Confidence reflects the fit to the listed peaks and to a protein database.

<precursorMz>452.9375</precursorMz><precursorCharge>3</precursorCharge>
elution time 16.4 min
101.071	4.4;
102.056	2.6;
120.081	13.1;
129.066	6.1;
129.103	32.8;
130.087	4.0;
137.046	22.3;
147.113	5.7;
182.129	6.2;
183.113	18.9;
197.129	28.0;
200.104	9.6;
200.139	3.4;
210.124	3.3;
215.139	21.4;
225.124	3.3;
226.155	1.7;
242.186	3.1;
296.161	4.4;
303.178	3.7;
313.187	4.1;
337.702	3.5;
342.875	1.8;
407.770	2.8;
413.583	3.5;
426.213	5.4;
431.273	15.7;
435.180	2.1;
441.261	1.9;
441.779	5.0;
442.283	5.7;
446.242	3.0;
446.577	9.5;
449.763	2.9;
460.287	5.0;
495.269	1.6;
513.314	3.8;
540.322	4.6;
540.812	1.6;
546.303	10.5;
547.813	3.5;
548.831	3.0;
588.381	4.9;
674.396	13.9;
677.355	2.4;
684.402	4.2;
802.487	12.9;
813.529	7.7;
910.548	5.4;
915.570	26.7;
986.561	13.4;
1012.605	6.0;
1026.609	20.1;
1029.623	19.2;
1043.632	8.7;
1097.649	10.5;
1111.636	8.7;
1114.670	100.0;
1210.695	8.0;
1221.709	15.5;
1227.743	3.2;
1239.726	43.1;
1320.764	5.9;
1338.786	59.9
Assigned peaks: 1114.670 [y9], 129.103 [y1-18], 915.570 [y7], 215.139 [a2], 1026.609 [y8-17], 431.273 [y3], 674.396 [y5], 802.487 [y6], 1097.649 [y9-17], 546.303 [y4], 200.104 [internal AQ], 1043.632 [y8], 1210.695 [b10], 147.113 [y1], 296.161 [b3-18], 101.071 [imm(Q)], 313.187 [internal IAQ], 130.087 [y1-17], 513.314 [y8-18^2+], 337.702 [y5^2+], 225.124 [b2-18], 1227.743 [y10], 242.186 [internal LK], 548.831 [y9-18^2+], 102.056 [a1]
Possible peptides:
* EIAQLKKDQRK, probability 0.99
Molecular formula: C58H105N19O18
Precursor error: +1.6 ppm
Cleavages seen: 9 of 10
Taxon: Homo sapiens
Residues the ladder does not order: Q9-R10

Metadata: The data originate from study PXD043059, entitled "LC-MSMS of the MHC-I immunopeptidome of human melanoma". Taxonomy: Homo sapiens. Sample details: extract: MHC class I immunoprecipitated peptides. No protease step here; the peptides were measured undigested. The instrument used was orbitrap.